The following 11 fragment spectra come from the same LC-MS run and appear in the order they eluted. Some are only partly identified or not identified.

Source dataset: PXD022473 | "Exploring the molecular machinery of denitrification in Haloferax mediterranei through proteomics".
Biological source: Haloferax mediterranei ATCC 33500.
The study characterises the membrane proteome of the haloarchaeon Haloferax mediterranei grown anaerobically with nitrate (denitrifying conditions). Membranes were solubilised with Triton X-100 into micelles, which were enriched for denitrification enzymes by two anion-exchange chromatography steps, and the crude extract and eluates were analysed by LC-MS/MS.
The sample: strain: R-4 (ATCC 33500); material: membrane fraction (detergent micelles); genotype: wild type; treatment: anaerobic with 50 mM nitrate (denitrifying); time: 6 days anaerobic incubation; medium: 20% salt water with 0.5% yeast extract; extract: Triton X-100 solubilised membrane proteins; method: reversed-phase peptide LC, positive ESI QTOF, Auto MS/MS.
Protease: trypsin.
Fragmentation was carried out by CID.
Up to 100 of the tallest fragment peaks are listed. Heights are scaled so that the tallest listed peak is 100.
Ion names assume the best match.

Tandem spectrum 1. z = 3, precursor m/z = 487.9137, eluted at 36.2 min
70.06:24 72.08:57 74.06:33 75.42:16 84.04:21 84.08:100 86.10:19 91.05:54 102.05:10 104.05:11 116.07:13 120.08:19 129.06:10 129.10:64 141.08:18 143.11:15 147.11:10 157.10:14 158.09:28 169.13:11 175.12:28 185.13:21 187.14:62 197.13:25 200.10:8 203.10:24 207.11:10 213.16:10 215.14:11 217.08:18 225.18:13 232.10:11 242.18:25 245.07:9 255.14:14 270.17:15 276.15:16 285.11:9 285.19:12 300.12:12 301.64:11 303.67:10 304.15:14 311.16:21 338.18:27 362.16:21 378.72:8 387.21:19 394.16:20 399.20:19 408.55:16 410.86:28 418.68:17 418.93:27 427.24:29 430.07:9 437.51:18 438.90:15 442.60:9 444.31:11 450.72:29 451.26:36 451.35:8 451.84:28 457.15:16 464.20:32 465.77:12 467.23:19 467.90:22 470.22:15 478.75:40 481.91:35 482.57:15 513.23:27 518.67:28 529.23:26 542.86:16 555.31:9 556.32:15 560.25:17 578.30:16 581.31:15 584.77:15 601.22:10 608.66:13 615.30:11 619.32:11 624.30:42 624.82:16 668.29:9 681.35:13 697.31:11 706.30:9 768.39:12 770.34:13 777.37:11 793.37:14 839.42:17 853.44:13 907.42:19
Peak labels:
70.06  P immonium
74.06  a1+
84.08  K-NH3 immonium
86.10  L/I immonium
102.05  E immonium
158.09  y1-NH3+
175.12  y1+
187.14  a2+
197.13  b2-H2O+
215.14  b2+
338.18  y2+
451.26  y3+
457.15  internal-E(-h2o)DTE
481.91  precursor-H2O+++
555.31  b5+
560.25  y9++
624.30  y10++
681.35  y5+
907.42  y7+
Candidates:
1) TLKPDE(-h2o)DTEIYR, probability 45%
2) TLKPDED(-h2o)TEIYR, probability 40%
These differ only in where the modification sits.
Protein match: NADH dehydrogenase, subunit CD (Ubiquinone) (nuoCD, I3R386)
Position in protein: 481-492

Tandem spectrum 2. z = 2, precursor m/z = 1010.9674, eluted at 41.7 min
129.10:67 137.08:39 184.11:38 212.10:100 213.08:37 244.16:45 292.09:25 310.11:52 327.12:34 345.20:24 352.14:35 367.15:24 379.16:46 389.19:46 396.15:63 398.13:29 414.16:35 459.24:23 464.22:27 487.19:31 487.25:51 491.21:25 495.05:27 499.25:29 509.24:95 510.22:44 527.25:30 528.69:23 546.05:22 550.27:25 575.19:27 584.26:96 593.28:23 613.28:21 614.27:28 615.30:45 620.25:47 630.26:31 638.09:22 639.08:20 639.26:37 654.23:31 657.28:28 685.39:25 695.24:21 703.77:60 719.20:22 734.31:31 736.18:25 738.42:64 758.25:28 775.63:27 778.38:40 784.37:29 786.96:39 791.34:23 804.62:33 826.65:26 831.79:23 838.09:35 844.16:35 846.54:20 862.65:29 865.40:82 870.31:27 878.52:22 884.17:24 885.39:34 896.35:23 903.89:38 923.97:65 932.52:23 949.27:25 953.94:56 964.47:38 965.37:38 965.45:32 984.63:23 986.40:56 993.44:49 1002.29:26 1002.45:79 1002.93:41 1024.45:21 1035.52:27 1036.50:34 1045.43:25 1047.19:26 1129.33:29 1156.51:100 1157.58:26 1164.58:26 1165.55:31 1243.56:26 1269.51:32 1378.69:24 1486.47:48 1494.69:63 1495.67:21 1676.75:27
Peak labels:
184.11  a2+
212.10  b2+
244.16  y2+
379.16  internal-SYQ
396.15  b4-H2O+
414.16  b4+
487.25  y4+
499.25  a5+
509.24  b5-H2O+
510.22  b5-NH3+
527.25  b5+
614.27  b6+
615.30  y5+
778.38  y6+
865.40  y7+
953.94  y17++
964.47  y8+
986.40  b9+
1002.45  precursor-NH3++
1035.52  y9+
1156.51  b11+
1243.56  b12+
1494.69  y13+
1676.75  y15-H2O+
Candidates:
1) NPDSLSS(fo)QEAVSYQDQPK, probability 60%
2) NPDSLS(fo)SQEAVSYQDQPK, probability 25%
These differ only in where the modification sits.
Protein match: High potential iron-sulfur proteins family profile domain-containing protein (HFX_6278, I3RAZ0)
Position in protein: 66-83

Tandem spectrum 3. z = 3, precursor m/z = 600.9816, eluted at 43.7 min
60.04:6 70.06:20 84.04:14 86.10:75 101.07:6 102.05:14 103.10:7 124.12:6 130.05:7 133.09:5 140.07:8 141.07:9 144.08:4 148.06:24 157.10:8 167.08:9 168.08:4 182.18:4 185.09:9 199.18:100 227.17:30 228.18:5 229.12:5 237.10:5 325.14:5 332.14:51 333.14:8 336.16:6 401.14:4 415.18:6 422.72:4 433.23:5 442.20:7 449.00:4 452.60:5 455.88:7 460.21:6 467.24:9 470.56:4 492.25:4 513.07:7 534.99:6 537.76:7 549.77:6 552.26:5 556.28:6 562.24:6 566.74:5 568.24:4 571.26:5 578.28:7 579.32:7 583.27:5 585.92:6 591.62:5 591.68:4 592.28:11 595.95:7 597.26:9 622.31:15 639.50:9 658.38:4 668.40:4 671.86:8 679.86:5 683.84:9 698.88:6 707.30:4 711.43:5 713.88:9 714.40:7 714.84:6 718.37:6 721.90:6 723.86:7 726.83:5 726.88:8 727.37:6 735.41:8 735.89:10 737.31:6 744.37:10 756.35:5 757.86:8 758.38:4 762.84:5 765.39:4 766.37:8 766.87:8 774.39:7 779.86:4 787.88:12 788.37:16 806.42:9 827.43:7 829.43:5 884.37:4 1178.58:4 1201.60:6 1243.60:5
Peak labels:
60.04  S immonium
70.06  P immonium
84.04  E-H2O immonium
86.10  L/I immonium
102.05  E immonium
130.05  y1-H2O+
148.06  y1+
157.10  internal-SP-CO
185.09  internal-SP
199.18  a2+
227.17  b2+
229.12  internal-ID
332.14  y3+
442.20  y4-H2O+
460.21  y4+
668.40  b7+
726.88  b13-NH3++
735.41  b13++
744.37  y13++
787.88  y14++
827.43  b15++
Candidates:
1) LISPSAVHHIDK(carb)QPSE, probability 40%

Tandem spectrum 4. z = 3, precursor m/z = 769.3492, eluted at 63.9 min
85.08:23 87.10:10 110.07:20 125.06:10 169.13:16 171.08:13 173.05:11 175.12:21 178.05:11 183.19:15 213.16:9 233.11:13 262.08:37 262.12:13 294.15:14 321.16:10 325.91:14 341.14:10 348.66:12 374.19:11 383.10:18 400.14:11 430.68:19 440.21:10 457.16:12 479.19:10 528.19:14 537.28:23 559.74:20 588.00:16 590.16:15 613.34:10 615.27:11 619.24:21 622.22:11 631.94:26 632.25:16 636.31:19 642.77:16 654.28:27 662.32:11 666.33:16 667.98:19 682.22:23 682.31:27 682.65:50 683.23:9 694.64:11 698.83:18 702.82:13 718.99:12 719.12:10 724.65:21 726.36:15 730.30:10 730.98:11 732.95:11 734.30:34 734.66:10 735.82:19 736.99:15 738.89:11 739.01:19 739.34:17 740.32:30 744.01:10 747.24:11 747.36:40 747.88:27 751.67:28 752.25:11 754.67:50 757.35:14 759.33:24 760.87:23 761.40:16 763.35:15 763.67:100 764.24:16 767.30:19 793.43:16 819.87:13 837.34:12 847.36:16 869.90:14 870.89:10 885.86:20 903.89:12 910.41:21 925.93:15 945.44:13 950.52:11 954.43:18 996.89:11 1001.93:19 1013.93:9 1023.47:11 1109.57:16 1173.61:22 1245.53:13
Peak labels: no ion series assigned
Candidates: no peptide assigned

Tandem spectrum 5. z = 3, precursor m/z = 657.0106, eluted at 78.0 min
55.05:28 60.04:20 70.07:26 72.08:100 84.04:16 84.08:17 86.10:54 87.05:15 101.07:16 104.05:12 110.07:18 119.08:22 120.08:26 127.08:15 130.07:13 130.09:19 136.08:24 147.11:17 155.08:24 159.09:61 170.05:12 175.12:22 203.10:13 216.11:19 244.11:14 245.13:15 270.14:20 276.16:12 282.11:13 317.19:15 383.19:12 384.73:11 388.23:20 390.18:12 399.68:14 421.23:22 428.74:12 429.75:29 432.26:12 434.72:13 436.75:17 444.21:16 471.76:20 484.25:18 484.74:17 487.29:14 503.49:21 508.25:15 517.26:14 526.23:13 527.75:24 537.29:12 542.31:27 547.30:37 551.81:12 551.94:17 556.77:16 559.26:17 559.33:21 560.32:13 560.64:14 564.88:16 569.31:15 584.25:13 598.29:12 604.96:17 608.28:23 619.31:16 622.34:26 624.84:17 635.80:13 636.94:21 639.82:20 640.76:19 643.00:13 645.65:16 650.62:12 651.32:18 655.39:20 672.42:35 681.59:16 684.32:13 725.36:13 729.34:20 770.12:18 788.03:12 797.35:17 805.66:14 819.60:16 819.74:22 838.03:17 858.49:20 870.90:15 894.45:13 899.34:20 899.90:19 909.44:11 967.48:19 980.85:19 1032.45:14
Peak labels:
60.04  S immonium
72.08  V immonium
86.10  L/I immonium
87.05  N immonium
110.07  H immonium
159.09  W immonium
175.12  y1+
388.23  y3+
390.18  b7-H2O++
421.23  y6-NH3++
429.75  y6++
484.25  b9++
527.75  b10++
537.29  y9++
542.31  y4-NH3+
559.33  y4+
651.32  precursor-NH3+++
655.39  y5-NH3+
672.42  y5+
797.35  b7+
858.49  y6+
967.48  b9+
Candidates:
1) GLC(cam)HISEVASGWIK(carb)NVR, probability 90%
Calculated monoisotopic mass: 1968.0000 Da
Protein match: Translation initiation factor 2 subunit alpha (eif2A, I3R2C2)
Position in protein: 37-53
Residues whose order the peaks leave open: G1-E7, N15-V16

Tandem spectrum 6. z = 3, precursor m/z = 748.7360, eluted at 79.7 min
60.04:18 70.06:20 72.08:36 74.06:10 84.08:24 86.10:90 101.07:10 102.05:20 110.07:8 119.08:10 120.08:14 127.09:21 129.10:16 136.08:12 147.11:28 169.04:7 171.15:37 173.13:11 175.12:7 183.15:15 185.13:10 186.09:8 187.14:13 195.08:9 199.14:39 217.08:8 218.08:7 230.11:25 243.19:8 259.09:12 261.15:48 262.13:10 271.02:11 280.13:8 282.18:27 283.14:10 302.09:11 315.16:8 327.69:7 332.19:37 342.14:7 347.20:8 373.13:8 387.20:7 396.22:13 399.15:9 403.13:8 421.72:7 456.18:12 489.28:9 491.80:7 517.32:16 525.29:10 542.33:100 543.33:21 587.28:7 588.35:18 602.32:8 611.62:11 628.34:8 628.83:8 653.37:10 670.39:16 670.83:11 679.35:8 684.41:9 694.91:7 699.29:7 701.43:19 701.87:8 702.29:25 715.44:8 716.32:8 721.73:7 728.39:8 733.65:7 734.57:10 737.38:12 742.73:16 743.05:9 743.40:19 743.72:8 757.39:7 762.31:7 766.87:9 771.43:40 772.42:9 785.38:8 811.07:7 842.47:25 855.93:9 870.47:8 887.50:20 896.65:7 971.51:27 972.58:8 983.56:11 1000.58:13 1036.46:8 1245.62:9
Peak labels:
60.04  S immonium
70.06  P immonium
72.08  V immonium
74.06  y1++
84.08  K-NH3 immonium
86.10  L/I immonium
101.07  Q immonium
120.08  F immonium
129.10  y1-H2O+
147.11  y1+
171.15  a2+
185.13  internal-AL
186.09  internal-AN
199.14  b2+
217.08  internal-SE
230.11  internal-TQ
259.09  internal-EE
261.15  y2+
282.18  internal-PIA
315.16  y3-NH3+
332.19  y3+
489.28  internal-VFK(carb)A
491.80  b9-H2O++
517.32  b4+
542.33  y5+
588.35  b5+
628.34  b12-H2O++
628.83  b12-NH3++
653.37  y6-NH3+
670.39  y6+
670.83  y13-NH3++
679.35  y13++
684.41  b6-NH3+
701.43  b6+
701.87  b13++
737.38  b14++
742.73  precursor-H2O+++
743.05  precursor-NH3+++
771.43  y7+
842.47  y8+
855.93  y17-NH3++
870.47  b8-NH3+
887.50  b8+
971.51  y9+
983.56  b9-NH3+
1000.58  b9+
Candidates:
1) VVFK(carb)ALGEIGSEEATQPIANK, probability 85%
Calculated monoisotopic mass: 2243.1798 Da
Protein match: HEAT repeat domain-containing protein (HFX_1018, I3R3C6)
Position in protein: 307-327
Residues whose order the peaks leave open: F3-K4, G7-E8, G10-E12, P17-I18

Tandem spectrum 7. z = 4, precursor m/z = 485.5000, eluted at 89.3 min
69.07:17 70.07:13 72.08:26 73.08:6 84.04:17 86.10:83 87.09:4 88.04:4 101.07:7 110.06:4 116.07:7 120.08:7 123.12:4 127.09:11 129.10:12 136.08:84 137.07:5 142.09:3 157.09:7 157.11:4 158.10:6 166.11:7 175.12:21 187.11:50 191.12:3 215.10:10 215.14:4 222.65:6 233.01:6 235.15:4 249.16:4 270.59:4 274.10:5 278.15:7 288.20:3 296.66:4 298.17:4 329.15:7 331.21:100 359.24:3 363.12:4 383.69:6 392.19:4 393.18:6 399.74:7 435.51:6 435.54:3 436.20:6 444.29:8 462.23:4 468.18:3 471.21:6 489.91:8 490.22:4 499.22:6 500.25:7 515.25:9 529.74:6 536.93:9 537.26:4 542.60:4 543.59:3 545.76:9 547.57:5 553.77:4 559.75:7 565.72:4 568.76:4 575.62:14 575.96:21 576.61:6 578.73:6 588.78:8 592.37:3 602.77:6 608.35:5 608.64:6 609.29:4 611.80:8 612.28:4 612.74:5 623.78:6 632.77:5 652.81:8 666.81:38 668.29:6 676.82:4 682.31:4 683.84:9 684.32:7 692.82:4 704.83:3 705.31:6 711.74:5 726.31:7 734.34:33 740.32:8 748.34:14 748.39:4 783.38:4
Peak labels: no ion series assigned
Candidates: unidentified

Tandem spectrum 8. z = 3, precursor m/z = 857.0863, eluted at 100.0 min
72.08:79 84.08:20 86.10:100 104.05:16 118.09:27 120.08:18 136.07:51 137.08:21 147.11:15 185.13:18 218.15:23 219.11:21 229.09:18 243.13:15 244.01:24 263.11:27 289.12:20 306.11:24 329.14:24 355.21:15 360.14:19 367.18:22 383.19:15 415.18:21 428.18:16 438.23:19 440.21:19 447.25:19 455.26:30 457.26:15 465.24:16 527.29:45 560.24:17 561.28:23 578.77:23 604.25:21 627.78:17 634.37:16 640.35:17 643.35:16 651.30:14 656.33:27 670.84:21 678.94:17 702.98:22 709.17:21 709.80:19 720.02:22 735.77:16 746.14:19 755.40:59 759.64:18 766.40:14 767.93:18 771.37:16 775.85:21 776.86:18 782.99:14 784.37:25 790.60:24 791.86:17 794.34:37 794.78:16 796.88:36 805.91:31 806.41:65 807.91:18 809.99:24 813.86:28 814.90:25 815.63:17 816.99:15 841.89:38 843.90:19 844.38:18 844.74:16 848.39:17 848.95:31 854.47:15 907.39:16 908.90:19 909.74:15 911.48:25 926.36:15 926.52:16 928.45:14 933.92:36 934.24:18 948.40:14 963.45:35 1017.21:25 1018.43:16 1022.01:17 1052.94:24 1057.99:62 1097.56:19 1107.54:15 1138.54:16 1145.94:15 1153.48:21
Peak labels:
72.08  V immonium
86.10  L/I immonium
120.08  F immonium
147.11  y1+
218.15  y2+
355.21  y3+
415.18  internal-GEVE
438.23  b5-NH3+
447.25  y9-H2O++
455.26  b5+
527.29  y5+
656.33  y6+
755.40  y7+
854.47  y8+
911.48  y9+
933.92  y18++
1057.99  y20++
1097.56  y11+
Candidates:
1) AGLNVFTGEVEDAFDAGVVETAHAK with a sodium ion in place of a proton (+21.982 Da); the site is not settled, probability 90%

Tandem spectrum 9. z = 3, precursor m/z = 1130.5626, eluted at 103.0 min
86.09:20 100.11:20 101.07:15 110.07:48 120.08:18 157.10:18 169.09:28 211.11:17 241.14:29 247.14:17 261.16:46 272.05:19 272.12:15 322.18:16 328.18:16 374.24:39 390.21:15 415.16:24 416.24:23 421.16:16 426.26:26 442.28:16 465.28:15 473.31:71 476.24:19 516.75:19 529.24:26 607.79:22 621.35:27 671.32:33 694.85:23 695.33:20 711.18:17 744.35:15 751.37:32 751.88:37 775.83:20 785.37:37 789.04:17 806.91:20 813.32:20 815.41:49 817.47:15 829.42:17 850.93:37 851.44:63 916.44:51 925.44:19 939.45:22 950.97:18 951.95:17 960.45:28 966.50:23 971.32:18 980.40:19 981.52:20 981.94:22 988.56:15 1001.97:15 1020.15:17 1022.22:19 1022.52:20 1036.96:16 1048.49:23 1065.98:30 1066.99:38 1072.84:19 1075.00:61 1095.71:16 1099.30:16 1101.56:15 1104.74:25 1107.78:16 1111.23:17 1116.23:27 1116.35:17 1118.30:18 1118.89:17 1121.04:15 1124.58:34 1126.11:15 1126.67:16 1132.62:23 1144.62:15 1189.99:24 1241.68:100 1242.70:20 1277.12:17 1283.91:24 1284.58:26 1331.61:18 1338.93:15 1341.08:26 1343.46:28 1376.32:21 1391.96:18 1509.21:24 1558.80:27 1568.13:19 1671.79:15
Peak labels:
86.09  L/I immonium
101.07  Q immonium
110.07  H immonium
157.10  b1+
261.16  y2+
272.12  b2+
374.24  y3+
473.31  y4+
621.35  y11++
671.32  b5+
751.37  b13++
785.37  b6+
815.41  b14++
850.93  b15++
916.44  b16++
939.45  b8+
950.97  b17-H2O++
1001.97  b18-NH3++
1075.00  b19++
1124.58  precursor-H2O+++
1144.62  y10+
1241.68  y11+
1558.80  y14+
Candidates:
1) (carb)-IDVHYNPGHIQAIQAMSTEPTGDWLVVLNK, probability 35%

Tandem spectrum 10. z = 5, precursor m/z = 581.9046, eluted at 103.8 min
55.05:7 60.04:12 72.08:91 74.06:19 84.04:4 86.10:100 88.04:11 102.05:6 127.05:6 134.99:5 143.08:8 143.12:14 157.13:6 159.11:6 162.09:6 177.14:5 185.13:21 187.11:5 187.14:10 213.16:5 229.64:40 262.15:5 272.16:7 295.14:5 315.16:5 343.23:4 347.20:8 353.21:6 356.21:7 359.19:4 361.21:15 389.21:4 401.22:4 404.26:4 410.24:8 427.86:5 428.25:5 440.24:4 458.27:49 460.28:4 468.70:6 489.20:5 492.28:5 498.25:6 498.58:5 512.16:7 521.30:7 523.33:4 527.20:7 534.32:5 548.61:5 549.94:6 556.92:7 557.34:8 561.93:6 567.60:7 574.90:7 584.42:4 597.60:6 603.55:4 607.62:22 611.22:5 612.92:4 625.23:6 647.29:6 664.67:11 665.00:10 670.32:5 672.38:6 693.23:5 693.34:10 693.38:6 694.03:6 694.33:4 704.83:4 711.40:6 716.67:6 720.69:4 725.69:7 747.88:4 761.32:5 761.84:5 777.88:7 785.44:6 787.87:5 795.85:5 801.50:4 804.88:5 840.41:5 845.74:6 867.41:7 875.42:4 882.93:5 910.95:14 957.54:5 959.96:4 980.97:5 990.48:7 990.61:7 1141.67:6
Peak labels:
72.08  V immonium
74.06  T immonium
84.04  E-H2O immonium
86.10  L/I immonium
88.04  D immonium
157.13  a2+
159.11  internal-SV-CO
185.13  b2+
187.11  internal-SV
229.64  y4++
262.15  y2+
272.16  b3+
315.16  internal-ASVG
359.19  internal-GITS
410.24  b5-H2O+
428.25  b5+
458.27  y4+
498.25  internal-PSEIA
523.33  b6-H2O+
557.34  y5+
672.38  y6+
711.40  b8-H2O+
875.42  y17++
910.95  y18++
957.54  y9+
1141.67  y11+
Candidates:
1) LASVGITSVSGLAAADPSEIAATIDVPVSR and a calcium ion in place of two protons (+37.947 Da), position not fixed by the fragments, probability 40%

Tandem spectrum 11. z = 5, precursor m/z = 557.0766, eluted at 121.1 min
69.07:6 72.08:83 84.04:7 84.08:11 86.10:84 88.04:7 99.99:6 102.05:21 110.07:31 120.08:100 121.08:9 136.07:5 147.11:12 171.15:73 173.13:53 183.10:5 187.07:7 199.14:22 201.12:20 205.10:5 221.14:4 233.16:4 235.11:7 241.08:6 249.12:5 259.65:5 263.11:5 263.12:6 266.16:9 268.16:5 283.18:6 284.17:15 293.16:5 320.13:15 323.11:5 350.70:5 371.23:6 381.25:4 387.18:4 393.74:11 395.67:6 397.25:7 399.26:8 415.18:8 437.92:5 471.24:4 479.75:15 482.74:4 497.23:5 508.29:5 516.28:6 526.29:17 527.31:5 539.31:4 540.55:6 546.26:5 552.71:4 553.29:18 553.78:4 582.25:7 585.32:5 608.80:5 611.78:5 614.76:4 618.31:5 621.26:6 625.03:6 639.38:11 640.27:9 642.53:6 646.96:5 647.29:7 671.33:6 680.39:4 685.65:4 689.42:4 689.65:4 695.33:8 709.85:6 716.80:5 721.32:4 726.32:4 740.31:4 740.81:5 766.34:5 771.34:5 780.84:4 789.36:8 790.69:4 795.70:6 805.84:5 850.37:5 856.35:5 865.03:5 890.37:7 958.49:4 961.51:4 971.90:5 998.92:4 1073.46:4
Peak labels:
72.08  V immonium
84.08  K-NH3 immonium
86.10  L/I immonium
88.04  D immonium
102.05  E immonium
110.07  H immonium
120.08  F immonium
147.11  y1+
171.15  a2+
173.13  internal-SL-CO
187.07  internal-AD
199.14  b2+
201.12  internal-SL
284.17  y2+
371.23  internal-VSLA
381.25  b4-H2O+
387.18  internal-SLAD
393.74  y6++
397.25  y3+
399.26  b4+
415.18  internal-VEGE
471.24  y8-NH3++
479.75  y8++
508.29  y4-H2O+
526.29  y4+
553.29  y9++
585.32  b6+
608.80  y10-H2O++
639.38  y5+
680.39  b7-H2O+
695.33  y17+++
709.85  b13++
766.34  y13-H2O++
771.34  y19+++
958.49  y8+
Candidates:
1) VVSLADIFEHVEGEEFGDFIELHK + a sodium ion in place of a proton (+21.982 Da) (site open), probability 90%
Protein match: Uncharacterized protein (HFX_2807, I3R8C0)
Position in protein: 57-80